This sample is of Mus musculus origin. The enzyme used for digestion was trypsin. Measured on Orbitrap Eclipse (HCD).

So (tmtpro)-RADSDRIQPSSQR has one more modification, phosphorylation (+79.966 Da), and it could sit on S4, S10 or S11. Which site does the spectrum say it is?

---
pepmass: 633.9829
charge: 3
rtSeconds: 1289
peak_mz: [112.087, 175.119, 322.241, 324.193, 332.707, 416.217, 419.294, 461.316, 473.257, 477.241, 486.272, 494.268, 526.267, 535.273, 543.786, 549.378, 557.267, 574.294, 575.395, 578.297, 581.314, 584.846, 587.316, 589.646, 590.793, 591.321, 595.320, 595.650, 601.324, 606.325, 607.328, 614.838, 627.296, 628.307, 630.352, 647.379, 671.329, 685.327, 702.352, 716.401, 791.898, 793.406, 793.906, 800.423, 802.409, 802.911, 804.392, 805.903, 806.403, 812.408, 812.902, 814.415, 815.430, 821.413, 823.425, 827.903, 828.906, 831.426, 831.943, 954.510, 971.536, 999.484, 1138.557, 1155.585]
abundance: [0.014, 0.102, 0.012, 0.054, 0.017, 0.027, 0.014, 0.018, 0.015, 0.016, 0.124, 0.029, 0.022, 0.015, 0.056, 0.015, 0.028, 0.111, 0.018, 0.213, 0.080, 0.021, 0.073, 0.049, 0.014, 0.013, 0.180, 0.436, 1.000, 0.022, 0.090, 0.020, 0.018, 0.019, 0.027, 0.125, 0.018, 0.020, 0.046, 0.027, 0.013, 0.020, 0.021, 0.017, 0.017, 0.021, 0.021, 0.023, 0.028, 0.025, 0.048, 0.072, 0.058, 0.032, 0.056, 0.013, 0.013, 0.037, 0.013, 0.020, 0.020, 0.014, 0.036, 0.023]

Supporting ion data: y8++ at 486.272, y5 at 574.294 and y7 at 815.430. Fit: S4, not S10. Placement on S4 fits y8++ at 486.272, y5 at 574.294 and y7 at 815.430; placement on S11 does not. The site of modification is S4; the peptide is (tmtpro)-RADS(ph)DRIQPSSQR.

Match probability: 0.99
Labelled peaks: 601.324 precursor-H3PO4+++, 578.297 y10-H3PO4++, 647.379 b3, 486.272 y8++, 574.294 y5, 175.119 y1, 815.430 y7, 543.786 y9++, 324.193 b3++, 702.352 y6, 831.426 b5-H3PO4, 494.268 b6-H3PO4++, 557.267 y5-NH3, 416.217 b5-H3PO4++, 630.352 b3-NH3, 716.401 b4-H3PO4, 1155.585 y10-H3PO4, 971.536 y8, 954.510 y8-NH3, 685.327 y6-NH3, 614.838 b8-H3PO4++, 628.307 precursor-NH3+++, 671.329 y12-H3PO4++, 461.316 b1, 477.241 y4, 535.273 y9-NH3++, 112.087 Imm-R-NH3, 590.793 b7-H2O++